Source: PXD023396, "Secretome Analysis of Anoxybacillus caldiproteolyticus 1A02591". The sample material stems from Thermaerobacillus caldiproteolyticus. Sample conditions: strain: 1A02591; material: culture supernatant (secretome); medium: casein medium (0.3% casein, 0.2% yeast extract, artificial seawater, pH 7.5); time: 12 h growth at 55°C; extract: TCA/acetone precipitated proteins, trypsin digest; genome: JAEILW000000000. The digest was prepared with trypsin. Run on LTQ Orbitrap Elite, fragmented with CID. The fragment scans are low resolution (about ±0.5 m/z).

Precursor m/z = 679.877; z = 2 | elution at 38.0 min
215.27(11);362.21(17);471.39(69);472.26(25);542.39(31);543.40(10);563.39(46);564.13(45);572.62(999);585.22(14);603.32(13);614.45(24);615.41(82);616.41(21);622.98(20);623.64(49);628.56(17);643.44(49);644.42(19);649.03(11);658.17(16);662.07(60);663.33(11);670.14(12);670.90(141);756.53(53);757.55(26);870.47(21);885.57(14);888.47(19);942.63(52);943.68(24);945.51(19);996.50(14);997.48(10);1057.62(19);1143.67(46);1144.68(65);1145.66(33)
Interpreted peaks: y11^2 (572.62) | p-H2O^2 (670.90) | y4 (471.39) | y11 (1144.68) | y7 (756.53) | y9 (942.63) | y12^2 (623.64) | y6 (643.44) | y11 13C (1145.66) | y5 (542.39) | y7 13C (757.55) | y4 13C (472.26) | y12-H2O^2 (614.45) | y9 13C (943.68) | b9-H2O (870.47) | y6 13C (644.42) | b9 (888.47) | b6 (603.32) | y5 13C (543.40)
Interpretation: LTSDGELTAPVKK, 0.99
Modified residues: none
Protein match: serine-type D-Ala-D-Ala carboxypeptidase (HNR31_003774, A0A7V9ZA98)
Location: 369-381
Measured neutral mass: 1357.739 Da
Order not fixed by the main ion series: S3-D4, G5-E6, P10-K13